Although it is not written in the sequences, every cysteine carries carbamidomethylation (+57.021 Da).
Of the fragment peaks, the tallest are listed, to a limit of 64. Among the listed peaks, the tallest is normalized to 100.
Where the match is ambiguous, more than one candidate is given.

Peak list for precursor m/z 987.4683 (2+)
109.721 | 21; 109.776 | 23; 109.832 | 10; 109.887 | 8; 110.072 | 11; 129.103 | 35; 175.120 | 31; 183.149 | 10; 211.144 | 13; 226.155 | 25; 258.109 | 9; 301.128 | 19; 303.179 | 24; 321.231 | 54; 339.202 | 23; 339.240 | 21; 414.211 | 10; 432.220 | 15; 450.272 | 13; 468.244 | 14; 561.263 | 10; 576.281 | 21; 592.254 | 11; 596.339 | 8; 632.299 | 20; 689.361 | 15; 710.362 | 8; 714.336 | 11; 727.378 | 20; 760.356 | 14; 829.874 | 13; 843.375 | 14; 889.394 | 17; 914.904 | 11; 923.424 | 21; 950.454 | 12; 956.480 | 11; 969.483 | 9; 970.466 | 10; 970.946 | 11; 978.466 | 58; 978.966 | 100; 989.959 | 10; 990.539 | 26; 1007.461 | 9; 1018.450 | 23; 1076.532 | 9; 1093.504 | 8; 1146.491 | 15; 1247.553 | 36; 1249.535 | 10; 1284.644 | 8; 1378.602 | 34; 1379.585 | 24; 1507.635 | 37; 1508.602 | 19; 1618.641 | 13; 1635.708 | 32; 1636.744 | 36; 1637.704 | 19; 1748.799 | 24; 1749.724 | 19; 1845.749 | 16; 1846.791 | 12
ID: KPLQEMTQEEQAEEGAR (very strong)
Molecular formula: C80H132N24O32S | Error: +3.1 ppm | Explained intensity: 62% | Organism: Candida albicans | Measured neutral mass: 1972.922 Da
Matched peaks:
y1	175.120
int PL-CO	183.149
int PL	211.144
b2	226.155
int QE	258.109
y3	303.179
b3-H2O	321.231
int PLQ	339.202
b3	339.240
y4-H2O	414.211
y4	432.220
b4-NH3	450.272
int PLQE	468.244
y5	561.263
b5	596.339
y6	632.299
b6-NH3	710.362
b6	727.378
y7	760.356
y8	889.394
y16-NH3++	914.904
y16++	923.424
b8	956.480
prec-H2O++	978.466
prec-NH3++	978.966
y9	1018.450
y10	1146.491
y11	1247.553
y12	1378.602
y13	1507.635
y14-NH3	1618.641
y14	1635.708
y15	1748.799

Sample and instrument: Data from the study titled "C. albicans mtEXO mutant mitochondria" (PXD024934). Source species: Candida albicans. Conditions of this sample: material: isolated mitochondria; extract: FASP trypsin digest. The digesting enzyme was trypsin. Fragmentation: HCD; instrument: LTQ Orbitrap Elite.